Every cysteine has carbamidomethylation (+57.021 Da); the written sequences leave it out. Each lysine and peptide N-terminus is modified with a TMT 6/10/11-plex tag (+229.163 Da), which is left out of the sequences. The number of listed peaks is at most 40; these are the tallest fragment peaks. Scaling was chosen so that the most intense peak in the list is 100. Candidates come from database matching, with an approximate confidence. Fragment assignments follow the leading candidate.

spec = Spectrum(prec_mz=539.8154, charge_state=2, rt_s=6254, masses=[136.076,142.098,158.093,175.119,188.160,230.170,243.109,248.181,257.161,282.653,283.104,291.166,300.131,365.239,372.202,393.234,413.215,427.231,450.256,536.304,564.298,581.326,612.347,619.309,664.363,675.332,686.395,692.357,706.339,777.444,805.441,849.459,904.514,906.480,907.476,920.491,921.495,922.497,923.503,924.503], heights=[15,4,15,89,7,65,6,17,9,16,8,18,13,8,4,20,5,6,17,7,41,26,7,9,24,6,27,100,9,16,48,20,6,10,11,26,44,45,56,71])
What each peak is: y1 +R at 175.119; y6 at 686.395; b1 +Y at 393.234; b2 +G at 450.256; b3 +N at 564.298; b4 +Q at 692.357; b5 +L at 805.441; b6 +V at 904.514; y1-NH3 at 158.093; y2-NH3 at 257.161; y5-NH3 at 612.347; b4-NH3 at 675.332; a1 at 365.239; a3 at 536.304; a4 at 664.363; a5 at 777.444; int. NQ at 243.109; int. GNQ at 300.131; int. GNQL at 413.215; Y immonium at 136.076; intact tag at 230.170
Hits:
* YGNQLVR: very high, 99%
Theoretical neutral mass: 1077.6134 Da
Error: +2.7 ppm
Share of listed intensity explained: 57%
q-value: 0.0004
From protein: DNA replication licensing factor MCM7 (MCM7, P33993)
Measured neutral mass: 1077.616 Da
Residues the ladder does not order: none

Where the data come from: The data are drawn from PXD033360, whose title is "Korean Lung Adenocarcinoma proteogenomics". Sample origin: Homo sapiens. Sample conditions: material: lung tissue; clinical group: never-smoker lung adenocarcinoma without EGFR or ALK alteration; extract: tryptic peptides, high-pH reversed-phase fraction, global proteome; fraction: 18. Digestion enzyme: trypsin. Setup: Q Exactive, HCD.